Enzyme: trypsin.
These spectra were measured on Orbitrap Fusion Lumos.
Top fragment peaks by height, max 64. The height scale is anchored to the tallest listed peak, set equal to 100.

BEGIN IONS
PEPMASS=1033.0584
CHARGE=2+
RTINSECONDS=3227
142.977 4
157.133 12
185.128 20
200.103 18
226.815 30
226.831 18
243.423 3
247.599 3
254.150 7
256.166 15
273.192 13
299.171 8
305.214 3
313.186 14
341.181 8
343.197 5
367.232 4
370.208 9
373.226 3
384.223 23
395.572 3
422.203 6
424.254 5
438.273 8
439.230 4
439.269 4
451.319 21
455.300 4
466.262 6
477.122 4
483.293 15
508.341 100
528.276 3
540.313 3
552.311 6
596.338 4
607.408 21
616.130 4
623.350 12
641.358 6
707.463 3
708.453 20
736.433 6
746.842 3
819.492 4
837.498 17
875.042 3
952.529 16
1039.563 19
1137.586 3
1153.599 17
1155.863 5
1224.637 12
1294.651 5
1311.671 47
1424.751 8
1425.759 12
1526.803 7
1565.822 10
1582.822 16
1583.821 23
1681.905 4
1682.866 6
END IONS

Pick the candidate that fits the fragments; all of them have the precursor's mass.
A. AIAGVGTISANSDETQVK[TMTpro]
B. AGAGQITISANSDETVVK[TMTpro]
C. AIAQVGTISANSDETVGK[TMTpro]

Candidate C. Tally of matched b and y ions: 5 for A, 2 for B and 19 for C.

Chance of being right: 99%
Marked peaks:
a_2: 157.133
b_2: 185.128
AQ internal: 200.103
b_3: 256.166
AQV internal: 299.171
tag ion: 305.214
IAQ internal: 313.186
b_4: 384.223
y_1: 451.319
a_5: 455.300
b_5-NH3: 466.262
b_5: 483.293
y_2: 508.341
b_6: 540.313
y_3: 607.408
b_7-H2O: 623.350
b_7: 641.358
y_4: 708.453
b_8-H2O: 736.433
y_5-H2O: 819.492
y_5: 837.498
y_6: 952.529
y_7: 1039.563
y_8: 1153.599
y_9: 1224.637
y_10-NH3: 1294.651
y_10: 1311.671
y_11: 1424.751
y_11 isotope: 1425.759
y_13: 1582.822
y_13 isotope: 1583.821
y_14: 1681.905